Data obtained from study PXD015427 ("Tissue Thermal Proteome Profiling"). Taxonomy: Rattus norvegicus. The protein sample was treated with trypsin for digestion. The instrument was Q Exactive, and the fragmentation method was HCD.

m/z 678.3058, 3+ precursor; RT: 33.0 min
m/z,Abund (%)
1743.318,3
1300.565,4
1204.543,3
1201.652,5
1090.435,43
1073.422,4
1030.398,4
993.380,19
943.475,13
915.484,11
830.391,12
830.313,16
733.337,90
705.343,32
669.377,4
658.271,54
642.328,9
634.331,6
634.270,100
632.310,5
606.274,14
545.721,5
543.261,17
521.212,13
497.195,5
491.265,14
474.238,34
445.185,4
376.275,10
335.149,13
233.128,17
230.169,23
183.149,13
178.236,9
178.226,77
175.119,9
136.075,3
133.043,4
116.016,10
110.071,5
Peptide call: [+229.1629]-EDC[+57.0215]VPLPYGDHGEC[+57.0215]R (confident)
Monoisotopic mass: 2031.8982 Da
Explained intensity: 71%
Bonds covered: 11 of 14
Peak assignments:
imm(H): 110.07
imm(C(cam)): 133.04
imm(Y): 136.08
y1: 175.12
tag ion: 230.17
y2: 335.15
b2: 474.24
y8^2: 497.20
y4: 521.21
y9^2: 545.72
a3: 606.27
b3: 634.27
y5: 658.27
a4: 705.34
b4: 733.34
y7: 830.31
b5: 830.39
a6: 915.48
b6: 943.48
y8: 993.38
y9: 1090.44
y11: 1300.57